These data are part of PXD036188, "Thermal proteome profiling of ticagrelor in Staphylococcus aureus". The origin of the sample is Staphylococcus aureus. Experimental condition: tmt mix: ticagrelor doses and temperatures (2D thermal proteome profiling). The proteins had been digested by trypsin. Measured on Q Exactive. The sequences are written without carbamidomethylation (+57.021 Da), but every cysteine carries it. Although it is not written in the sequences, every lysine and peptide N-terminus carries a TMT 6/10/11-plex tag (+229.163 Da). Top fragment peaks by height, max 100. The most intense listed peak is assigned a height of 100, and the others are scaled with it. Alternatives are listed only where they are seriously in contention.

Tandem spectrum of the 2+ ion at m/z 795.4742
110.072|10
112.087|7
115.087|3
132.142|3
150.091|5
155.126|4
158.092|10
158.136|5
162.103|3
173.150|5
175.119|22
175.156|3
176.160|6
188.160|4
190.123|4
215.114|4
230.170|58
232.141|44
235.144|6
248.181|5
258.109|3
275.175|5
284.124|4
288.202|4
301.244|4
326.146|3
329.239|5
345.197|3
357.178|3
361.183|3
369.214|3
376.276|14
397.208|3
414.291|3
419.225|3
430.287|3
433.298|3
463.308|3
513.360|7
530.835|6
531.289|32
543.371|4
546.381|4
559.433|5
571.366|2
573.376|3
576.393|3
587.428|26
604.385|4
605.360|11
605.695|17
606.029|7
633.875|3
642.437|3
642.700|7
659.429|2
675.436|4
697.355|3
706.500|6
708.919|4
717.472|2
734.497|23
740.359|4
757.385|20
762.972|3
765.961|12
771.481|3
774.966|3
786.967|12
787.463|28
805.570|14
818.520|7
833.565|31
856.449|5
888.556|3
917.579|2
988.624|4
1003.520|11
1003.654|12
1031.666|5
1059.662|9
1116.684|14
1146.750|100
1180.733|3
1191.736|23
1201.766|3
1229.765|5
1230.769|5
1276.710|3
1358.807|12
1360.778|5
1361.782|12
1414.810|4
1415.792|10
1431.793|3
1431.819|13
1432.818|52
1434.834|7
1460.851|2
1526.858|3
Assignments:
| m/z | ion |
|---|---|
| 175.119 | y1 +R |
| 232.141 | y2 +G |
| 361.183 | y3 +E |
| 531.289 | y5 +GI |
| 757.385 | y7 +PE |
| 856.449 | y8 +V |
| 1003.520 | y9 +F |
| 587.428 | b1 +K |
| 734.497 | b2 +F |
| 833.565 | b3 +V |
| 1059.662 | b5 +PE |
| 1116.684 | b6 +G |
| 1229.765 | b7 +I |
| 1358.807 | b8 +E |
| 158.092 | y1-NH3 |
| 215.114 | y2-NH3 |
| 740.359 | y7-NH3 |
| 717.472 | b2-NH3 |
| 559.433 | a1 |
| 706.500 | a2 |
| 805.570 | a3 |
| 1031.666 | a5 |
| 1201.766 | a7 |
| 786.967 | precursor-NH3^2 |
| 284.124 | int. PEG |
| 357.178 | int. GIEG |
| 397.208 | int. PEGI |
| 112.087 | imm R-NH3 |
| 230.170 | whole tag |
| 1230.769 | b7 isotope |
Best candidate: KFVPEGIEGR
Assignment confidence: very strong
Runners-up: none
Chemical formula: C67[13C]8H122N16[15N]2O19; Calculated mass: 1588.9343 Da; Error: -0.3 ppm; Intensity explained: 43%; Backbone bonds with an ion: 8 of 9; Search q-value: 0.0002; Protein: Inosine-5'-monophosphate dehydrogenase (guaB, P65169); Organism: Staphylococcus aureus; Neutral mass: 1588.934 Da; Residues the ladder does not order: P4-E5